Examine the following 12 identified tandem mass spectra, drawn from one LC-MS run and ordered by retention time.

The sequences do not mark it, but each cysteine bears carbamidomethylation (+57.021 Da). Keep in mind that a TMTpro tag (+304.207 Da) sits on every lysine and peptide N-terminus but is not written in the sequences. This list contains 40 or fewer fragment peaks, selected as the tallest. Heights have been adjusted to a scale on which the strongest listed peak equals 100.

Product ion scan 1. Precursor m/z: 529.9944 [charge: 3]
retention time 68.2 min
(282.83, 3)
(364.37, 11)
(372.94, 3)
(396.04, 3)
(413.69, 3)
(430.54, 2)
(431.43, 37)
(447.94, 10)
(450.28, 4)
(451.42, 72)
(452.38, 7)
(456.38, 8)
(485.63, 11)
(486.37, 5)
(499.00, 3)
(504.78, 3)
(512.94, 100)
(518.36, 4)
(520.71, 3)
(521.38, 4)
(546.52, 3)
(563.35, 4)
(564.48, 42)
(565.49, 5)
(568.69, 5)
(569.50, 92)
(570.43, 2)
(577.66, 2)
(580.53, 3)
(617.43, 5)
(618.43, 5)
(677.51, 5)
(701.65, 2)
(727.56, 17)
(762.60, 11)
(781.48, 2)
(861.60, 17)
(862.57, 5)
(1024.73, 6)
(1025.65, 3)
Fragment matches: 282.83 [y2²⁺]; 364.37 [y3²⁺]; 372.94 [b4-H2O²⁺]; 431.43 [b5²⁺]; 451.42 [y1]; 452.38 [y1+i]; 512.94 [b6²⁺]; 518.36 [a2]; 564.48 [y2]; 565.49 [y2+i]; 569.50 [b7²⁺]; 727.56 [y3]; 762.60 [b4]; 861.60 [b5]; 862.57 [b5+i]
Assignment: QLSEVYIK
Confidence: confident
Other possibilities: n/a
Calculated mass: 1586.9529 Da
Precursor error: +5.3 ppm
Source protein: Serine-protein kinase ATM (ATM, Q13315)
Organism: Homo sapiens

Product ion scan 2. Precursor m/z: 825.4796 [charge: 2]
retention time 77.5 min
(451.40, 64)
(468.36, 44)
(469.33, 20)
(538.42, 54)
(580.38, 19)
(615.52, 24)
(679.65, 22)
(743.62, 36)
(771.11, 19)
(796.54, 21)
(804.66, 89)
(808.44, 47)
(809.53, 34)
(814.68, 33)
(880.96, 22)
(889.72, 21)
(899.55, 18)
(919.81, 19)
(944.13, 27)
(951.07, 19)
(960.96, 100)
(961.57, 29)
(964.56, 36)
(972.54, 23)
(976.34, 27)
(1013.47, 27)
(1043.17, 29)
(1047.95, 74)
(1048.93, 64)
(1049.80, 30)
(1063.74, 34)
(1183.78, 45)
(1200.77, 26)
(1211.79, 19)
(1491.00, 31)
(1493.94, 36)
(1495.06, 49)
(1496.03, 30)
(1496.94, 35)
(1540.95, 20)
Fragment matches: 451.40 [y1]; 468.36 [b1]; 580.38 [y2]; 615.52 [b2]; 679.65 [y3]; 743.62 [b3]; 808.44 [y4]; 889.72 [y5-H2O]
Assignment: YFQVEVEK
Confidence: fairly confident
Other possibilities: n/a
Calculated mass: 1648.9322 Da
Precursor error: +7.6 ppm
Source protein: Serine protease FAM111A (FAM111A, Q96PZ2)
Organism: Homo sapiens

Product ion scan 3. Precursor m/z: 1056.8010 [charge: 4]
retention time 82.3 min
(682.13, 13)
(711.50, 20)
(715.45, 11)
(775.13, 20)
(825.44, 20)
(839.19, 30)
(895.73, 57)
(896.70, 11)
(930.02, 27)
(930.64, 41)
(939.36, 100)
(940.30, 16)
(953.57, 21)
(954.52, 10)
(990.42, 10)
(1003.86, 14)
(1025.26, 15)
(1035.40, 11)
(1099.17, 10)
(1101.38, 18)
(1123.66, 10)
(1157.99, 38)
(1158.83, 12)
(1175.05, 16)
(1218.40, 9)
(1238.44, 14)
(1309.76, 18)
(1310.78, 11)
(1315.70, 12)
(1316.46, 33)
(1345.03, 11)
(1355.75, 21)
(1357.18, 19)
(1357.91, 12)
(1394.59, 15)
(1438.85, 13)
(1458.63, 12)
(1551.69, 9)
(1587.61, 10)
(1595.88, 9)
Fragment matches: 682.13 [b7²⁺]; 711.50 [y7]; 775.13 [b9²⁺]; 825.44 [y8]; 839.19 [b10²⁺]; 895.73 [b11²⁺]; 930.64 [b6]; 939.36 [b12²⁺]; 953.57 [y9]; 954.52 [y9+i]; 1099.17 [y30³⁺]; 1101.38 [b16²⁺]; 1123.66 [y11]; 1157.99 [b17²⁺]; 1218.40 [y25²⁺]; 1309.76 [y13]; 1310.78 [y13+i]; 1438.85 [y14]; 1458.63 [b23²⁺]; 1551.69 [b25²⁺]
Assignment: GPVQEDKGEQLSPGGLLCGVGVEGEAVQNGPASHSR
Confidence: fairly confident
Other possibilities: n/a
Calculated mass: 4223.1526 Da
Precursor error: +5.3 ppm
Source protein: Raftlin (RFTN1, Q14699)
Organism: Homo sapiens

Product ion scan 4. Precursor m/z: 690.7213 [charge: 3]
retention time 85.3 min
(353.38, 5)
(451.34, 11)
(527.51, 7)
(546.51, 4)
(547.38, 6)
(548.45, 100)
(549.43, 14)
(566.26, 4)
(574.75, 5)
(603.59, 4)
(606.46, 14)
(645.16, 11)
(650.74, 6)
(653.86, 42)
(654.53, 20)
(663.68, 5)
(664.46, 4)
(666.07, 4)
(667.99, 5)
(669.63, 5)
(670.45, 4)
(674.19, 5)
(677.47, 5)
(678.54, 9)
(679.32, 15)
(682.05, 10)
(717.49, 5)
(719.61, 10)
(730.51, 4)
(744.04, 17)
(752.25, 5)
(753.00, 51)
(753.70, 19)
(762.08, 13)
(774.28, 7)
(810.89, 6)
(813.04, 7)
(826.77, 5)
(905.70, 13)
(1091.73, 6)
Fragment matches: 451.34 [y1]; 546.51 [b7²⁺]; 548.45 [y2]; 549.43 [y2+i]; 603.59 [b9²⁺]; 645.16 [b10-H2O²⁺]; 653.86 [b10²⁺]; 677.47 [y3]; 753.00 [b12-H2O²⁺]; 762.08 [b12²⁺]; 905.70 [b6]; 1091.73 [b7]
Assignment: IGTSLEWGGTSEPK
Confidence: confident
Other possibilities: n/a
Calculated mass: 2069.1290 Da
Precursor error: +6.3 ppm
Source protein: Tyrosine-protein phosphatase non-receptor type 22 (PTPN22, Q9Y2R2)
Organism: Homo sapiens

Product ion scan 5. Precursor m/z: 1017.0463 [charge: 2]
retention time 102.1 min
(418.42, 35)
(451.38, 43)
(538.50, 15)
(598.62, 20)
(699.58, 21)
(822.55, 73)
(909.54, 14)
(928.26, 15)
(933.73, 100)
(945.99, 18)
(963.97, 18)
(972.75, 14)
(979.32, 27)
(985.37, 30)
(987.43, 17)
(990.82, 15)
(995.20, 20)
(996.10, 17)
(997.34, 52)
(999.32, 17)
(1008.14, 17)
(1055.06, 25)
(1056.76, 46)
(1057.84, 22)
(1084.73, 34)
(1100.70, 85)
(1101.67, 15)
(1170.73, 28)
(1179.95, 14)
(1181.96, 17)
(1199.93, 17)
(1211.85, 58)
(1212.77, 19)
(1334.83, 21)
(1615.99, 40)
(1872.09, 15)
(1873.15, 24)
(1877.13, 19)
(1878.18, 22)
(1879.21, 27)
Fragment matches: 418.42 [b1]; 451.38 [y1]; 598.62 [y2]; 699.58 [y3]; 822.55 [b5]; 933.73 [y5]; 1008.14 [parent-H2O²⁺]; 1100.70 [b7]; 1101.67 [b7+i]; 1211.85 [y7]; 1212.77 [y7+i]; 1334.83 [b9]; 1615.99 [y11]
Assignment: ITSTDYDSFTFK
Confidence: confident
Other possibilities: n/a
Calculated mass: 2032.0650 Da
Precursor error: +6.4 ppm
Source protein: PR domain zinc finger protein 10 (PRDM10, Q9NQV6)
Organism: Homo sapiens

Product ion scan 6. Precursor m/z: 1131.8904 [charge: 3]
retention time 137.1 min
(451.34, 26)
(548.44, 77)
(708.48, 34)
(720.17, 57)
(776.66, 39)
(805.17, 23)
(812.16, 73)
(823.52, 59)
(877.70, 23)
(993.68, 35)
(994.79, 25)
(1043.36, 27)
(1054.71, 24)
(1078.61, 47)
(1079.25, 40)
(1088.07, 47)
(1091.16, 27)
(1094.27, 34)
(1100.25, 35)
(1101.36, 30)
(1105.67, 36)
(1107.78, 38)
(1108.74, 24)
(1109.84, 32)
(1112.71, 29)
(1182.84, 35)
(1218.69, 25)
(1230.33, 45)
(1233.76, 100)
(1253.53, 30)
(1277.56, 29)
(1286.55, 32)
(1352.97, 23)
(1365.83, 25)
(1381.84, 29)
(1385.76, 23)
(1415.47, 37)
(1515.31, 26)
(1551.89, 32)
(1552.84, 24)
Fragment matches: 451.34 [y1]; 548.44 [y2]; 708.48 [y3]; 812.16 [b12²⁺]; 823.52 [y4]; 877.70 [b13²⁺ or y12-H2O²⁺]; 993.68 [y6]; 994.79 [y6+i]; 1054.71 [b6]; 1107.78 [y7]; 1108.74 [y7+i]; 1182.84 [b7]; 1218.69 [y8-H2O]; 1253.53 [b8]; 1277.56 [b20-H2O²⁺]; 1286.55 [b20²⁺]; 1381.84 [b9]; 1551.89 [b11]; 1552.84 [b11+i]
Assignment: MNDPEYQAQGLAMYLQENGIDCPK
Confidence: fairly confident
Other possibilities: n/a
Calculated mass: 3392.6336 Da
Precursor error: +4.6 ppm
Source protein: E3 ubiquitin-protein ligase RNF31 (RNF31, Q96EP0)
Organism: Homo sapiens

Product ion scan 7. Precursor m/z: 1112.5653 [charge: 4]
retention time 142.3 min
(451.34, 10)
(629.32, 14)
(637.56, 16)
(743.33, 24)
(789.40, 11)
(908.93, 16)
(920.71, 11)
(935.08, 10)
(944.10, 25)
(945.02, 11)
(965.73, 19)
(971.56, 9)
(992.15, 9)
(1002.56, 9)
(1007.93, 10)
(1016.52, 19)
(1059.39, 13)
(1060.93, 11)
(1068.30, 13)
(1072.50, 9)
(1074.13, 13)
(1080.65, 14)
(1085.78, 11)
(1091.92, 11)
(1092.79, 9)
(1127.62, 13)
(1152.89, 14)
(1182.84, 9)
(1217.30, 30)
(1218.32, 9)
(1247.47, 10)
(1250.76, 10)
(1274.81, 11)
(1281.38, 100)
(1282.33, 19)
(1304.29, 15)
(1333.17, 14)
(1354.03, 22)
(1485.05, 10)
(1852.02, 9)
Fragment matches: 451.34 [y1]; 789.40 [b8²⁺]; 908.93 [b11²⁺]; 944.10 [y14²⁺]; 965.73 [b12²⁺]; 1007.93 [y15²⁺]; 1016.52 [y6]; 1072.50 [y16²⁺]; 1152.89 [b16²⁺]; 1217.30 [b17²⁺]; 1250.76 [y8]; 1281.38 [b18²⁺]
Assignment: EKPEEIQDPAALTSDAEQPSGFTFSFFDSDTK
Confidence: fairly confident
Other possibilities: n/a
Calculated mass: 4446.2213 Da
Precursor error: +2.4 ppm
Source protein: Nucleolar protein 8 (NOL8, Q76FK4)
Organism: Homo sapiens

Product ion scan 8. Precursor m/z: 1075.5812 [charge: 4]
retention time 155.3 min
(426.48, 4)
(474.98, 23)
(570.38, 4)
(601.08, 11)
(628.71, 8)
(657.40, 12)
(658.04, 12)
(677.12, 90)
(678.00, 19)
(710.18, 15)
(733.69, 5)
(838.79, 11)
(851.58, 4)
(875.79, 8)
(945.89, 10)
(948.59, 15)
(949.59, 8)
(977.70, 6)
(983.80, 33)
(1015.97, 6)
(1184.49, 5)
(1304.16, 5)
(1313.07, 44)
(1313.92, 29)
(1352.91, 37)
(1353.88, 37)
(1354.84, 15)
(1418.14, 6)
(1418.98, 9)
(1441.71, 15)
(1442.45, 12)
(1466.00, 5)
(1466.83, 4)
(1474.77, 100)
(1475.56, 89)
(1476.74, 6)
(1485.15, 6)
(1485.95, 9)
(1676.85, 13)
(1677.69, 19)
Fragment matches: 426.48 [y9²⁺]; 474.98 [y10²⁺]; 570.38 [y6]; 657.40 [y7]; 677.12 [y14²⁺]; 710.18 [b11²⁺]; 838.79 [y17²⁺]; 851.58 [y9]; 948.59 [y10]; 949.59 [y10+i]; 1184.49 [b20²⁺]; 1313.07 [b23²⁺]; 1352.91 [y14]; 1353.88 [y14+i]; 1418.14 [b25²⁺]; 1418.98 [b11]; 1441.71 [y29²⁺]; 1466.00 [y15]; 1466.83 [y15+i]; 1474.77 [b26²⁺]; 1485.15 [y30²⁺]; 1676.85 [b30²⁺ or y34²⁺]
Assignment: LEVSVDGLTLSPDPEERPGAEGAPLLPPPLPPPSPPGSGR
Confidence: fairly confident
Other possibilities: n/a
Calculated mass: 4298.2759 Da
Precursor error: +4.6 ppm
Source protein: Golgi resident protein GCP60 (ACBD3, Q9H3P7)
Organism: Homo sapiens

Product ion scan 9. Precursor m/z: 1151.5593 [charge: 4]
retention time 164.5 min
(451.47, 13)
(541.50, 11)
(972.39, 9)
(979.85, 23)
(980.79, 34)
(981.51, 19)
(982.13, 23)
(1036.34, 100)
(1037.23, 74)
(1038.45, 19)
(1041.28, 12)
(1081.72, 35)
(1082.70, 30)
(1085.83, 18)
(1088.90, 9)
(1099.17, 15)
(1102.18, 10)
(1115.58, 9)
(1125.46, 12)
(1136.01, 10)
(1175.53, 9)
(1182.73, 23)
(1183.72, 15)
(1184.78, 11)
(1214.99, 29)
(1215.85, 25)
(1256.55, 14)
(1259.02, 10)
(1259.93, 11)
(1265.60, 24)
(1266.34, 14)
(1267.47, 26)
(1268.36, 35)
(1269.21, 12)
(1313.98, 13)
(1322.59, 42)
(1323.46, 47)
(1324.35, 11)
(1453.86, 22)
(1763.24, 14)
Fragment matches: 451.47 [y1]; 541.50 [y6²⁺]; 979.85 [b14²⁺]; 1036.34 [b15²⁺]; 1081.72 [y6]; 1082.70 [y6+i]; 1088.90 [y16²⁺]; 1115.58 [b7]; 1182.73 [y7]; 1183.72 [y7+i]; 1214.99 [b18²⁺]; 1265.60 [b19²⁺]; 1267.47 [y19²⁺]; 1322.59 [b20²⁺]; 1323.46 [y20²⁺]
Assignment: SQTAEYMQSHVEDFLPFLTNPNTGDMYTPEEFQK
Confidence: fairly confident
Other possibilities: n/a
Calculated mass: 4602.1856 Da
Precursor error: +4.9 ppm
Source protein: Deubiquitinase OTUD6B (OTUD6B, Q8N6M0)
Organism: Homo sapiens

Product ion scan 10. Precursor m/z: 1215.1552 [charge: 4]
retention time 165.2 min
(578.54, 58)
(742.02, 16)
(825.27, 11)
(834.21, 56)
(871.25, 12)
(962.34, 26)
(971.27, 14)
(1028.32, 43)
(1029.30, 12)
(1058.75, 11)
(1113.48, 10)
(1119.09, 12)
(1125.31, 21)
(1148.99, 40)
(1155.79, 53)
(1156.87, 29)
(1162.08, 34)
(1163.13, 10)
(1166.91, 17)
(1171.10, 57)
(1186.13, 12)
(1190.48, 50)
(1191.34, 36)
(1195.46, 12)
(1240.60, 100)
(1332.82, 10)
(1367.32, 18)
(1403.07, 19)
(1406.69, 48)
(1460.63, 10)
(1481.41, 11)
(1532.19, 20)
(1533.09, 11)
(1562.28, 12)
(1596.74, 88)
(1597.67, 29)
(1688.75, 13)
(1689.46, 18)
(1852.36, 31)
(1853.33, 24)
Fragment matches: 578.54 [y9²⁺]; 742.02 [y12²⁺]; 834.21 [y14²⁺]; 871.25 [b10²⁺]; 971.27 [b12²⁺]; 1028.32 [b13²⁺]; 1058.75 [y8]; 1155.79 [y9]; 1156.87 [y9+i]; 1190.48 [y20²⁺]; 1240.60 [b17²⁺]; 1532.19 [b22²⁺]; 1596.74 [b23²⁺]; 1688.75 [b25²⁺]; 1689.46 [y29²⁺]; 1852.36 [b28²⁺]
Assignment: GKEIDLESIFSLNPDLVPDEEIEPSPETPPPPASSAK
Confidence: fairly confident
Other possibilities: n/a
Calculated mass: 4856.5681 Da
Precursor error: +4.9 ppm
Source protein: Kinesin-like protein KIF2A (KIF2A, O00139)
Organism: Homo sapiens

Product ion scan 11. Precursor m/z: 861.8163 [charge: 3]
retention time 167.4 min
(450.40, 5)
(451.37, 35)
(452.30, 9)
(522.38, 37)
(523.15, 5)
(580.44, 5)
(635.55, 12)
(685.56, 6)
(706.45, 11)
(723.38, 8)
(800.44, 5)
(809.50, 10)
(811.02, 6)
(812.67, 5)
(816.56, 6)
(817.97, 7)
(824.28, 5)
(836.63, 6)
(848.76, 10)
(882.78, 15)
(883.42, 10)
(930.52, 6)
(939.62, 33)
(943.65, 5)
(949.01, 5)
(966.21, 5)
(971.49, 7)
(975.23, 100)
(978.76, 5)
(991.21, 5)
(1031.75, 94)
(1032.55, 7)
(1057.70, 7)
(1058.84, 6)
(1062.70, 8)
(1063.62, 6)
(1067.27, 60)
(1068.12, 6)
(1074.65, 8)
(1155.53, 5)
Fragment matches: 451.37 [y1]; 452.30 [y1+i]; 522.38 [y2]; 635.55 [y3]; 706.45 [y4]; 723.38 [b4]; 800.44 [b12-H2O²⁺]; 809.50 [b12²⁺]; 883.42 [b13²⁺]; 939.62 [b14²⁺]; 966.21 [b15-H2O²⁺]; 975.23 [b15²⁺]; 1031.75 [b16²⁺]; 1062.70 [b7]; 1063.62 [b7+i]; 1067.27 [b17²⁺]
Assignment: SPSFPLEPDDEVFLAIAK
Confidence: fairly confident
Other possibilities: n/a
Calculated mass: 2582.4129 Da
Precursor error: +5.5 ppm
Source protein: TBC1 domain family member 7 (TBC1D7, Q9P0N9)
Organism: Homo sapiens

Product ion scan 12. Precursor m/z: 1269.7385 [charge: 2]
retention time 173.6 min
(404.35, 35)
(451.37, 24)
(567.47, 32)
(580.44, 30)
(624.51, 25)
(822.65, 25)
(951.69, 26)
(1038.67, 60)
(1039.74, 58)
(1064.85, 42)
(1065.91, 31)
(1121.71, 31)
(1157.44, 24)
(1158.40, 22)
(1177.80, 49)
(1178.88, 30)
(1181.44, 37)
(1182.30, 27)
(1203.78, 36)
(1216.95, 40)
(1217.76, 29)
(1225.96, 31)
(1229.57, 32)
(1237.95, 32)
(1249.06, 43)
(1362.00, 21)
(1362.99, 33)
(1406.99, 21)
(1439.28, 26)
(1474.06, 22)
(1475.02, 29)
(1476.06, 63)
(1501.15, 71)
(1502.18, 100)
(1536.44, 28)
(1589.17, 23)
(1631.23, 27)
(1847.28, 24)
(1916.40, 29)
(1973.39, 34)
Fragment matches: 404.35 [b1]; 451.37 [y1]; 567.47 [b2]; 580.44 [y2]; 624.51 [b3]; 822.65 [y4]; 951.69 [y5]; 1038.67 [b7]; 1064.85 [y6]; 1065.91 [y6+i]; 1177.80 [y7]; 1178.88 [y7+i]; 1362.00 [b10]; 1475.02 [b11]; 1501.15 [y10]
Assignment: VYGPSTEPLLLLEEIEK
Confidence: confident
Other possibilities: n/a
Calculated mass: 2537.4490 Da
Precursor error: +5.3 ppm
Source protein: NEDD4-binding protein 1 (N4BP1, O75113)
Organism: Homo sapiens

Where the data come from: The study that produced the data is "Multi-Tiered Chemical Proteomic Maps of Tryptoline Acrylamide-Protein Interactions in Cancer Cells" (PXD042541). Species: Homo sapiens. The study maps protein targets of stereochemically defined, alkyne-tagged tryptoline acrylamide electrophiles (stereoprobes) in human cancer cells. It combines protein-directed and cysteine-directed activity-based protein profiling of compound-treated cells. Each run appears to combine several compound treatments in one multiplexed sample. Proteolysis: trypsin. Fragmentation method: CID. Fragments were measured at unit resolution, so match them within 0.5 m/z.